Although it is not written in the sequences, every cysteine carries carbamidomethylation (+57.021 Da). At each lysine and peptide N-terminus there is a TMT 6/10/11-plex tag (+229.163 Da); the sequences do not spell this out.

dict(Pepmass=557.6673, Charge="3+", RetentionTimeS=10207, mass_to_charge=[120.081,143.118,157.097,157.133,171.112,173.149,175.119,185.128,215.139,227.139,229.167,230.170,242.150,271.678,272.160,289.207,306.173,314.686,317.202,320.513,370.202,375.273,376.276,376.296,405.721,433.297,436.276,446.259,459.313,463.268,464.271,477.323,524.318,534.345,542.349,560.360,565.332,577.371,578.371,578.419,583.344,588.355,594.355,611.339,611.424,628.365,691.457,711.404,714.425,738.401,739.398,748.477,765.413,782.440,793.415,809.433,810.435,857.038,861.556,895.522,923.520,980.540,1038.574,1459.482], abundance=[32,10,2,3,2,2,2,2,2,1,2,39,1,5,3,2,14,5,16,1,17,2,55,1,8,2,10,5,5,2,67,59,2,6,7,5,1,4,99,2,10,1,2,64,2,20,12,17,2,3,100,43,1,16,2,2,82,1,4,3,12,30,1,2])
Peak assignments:
| m/z | ion |
|---|---|
| 376.276 | y_1 |
| 477.323 | y_2 |
| 578.371 | y_3 |
| 691.457 | y_4 |
| 748.477 | y_5 |
| 861.556 | y_6 |
| 317.202 | b_1 |
| 464.271 | b_2 |
| 611.339 | b_3 |
| 739.398 | b_4 |
| 810.435 | b_5 |
| 923.520 | b_6 |
| 980.540 | b_7 |
| 459.313 | y_2-H2O |
| 560.360 | y_3-H2O |
| 446.259 | b_2-H2O |
| 793.415 | b_5-NH3 |
| 289.207 | a_1 |
| 436.276 | a_2 |
| 583.344 | a_3 |
| 711.404 | a_4 |
| 782.440 | a_5 |
| 895.522 | a_6 |
| 143.118 | int(LG-CO) |
| 157.133 | int(AL-CO) |
| 171.112 | int(LG) |
| 185.128 | int(AL) |
| 215.139 | int(IT) |
| 242.150 | int(ALG) |
| 272.160 | int(GIT) |
| 120.081 | Imm-F |
| 230.170 | cleaved tag |
Peptide: SFFQALGITTK
Posterior probability: 99%
Modified residues: only the fixed ones
Chemical formula: C73[13C]8H129N15[15N]2O20
Monoisotopic mass: 1669.9809 Da
Error: -0.5 ppm
Explained intensity: 87%
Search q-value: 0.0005

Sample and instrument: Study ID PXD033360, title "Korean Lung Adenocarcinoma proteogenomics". The specimen is from Homo sapiens. Recorded for this sample: material: lung tissue; clinical group: never-smoker lung adenocarcinoma without EGFR or ALK alteration; extract: tryptic peptides, high-pH reversed-phase fraction, global proteome; fraction: 12. The proteins had been digested by trypsin. Fragmentation: HCD; instrument: Q Exactive.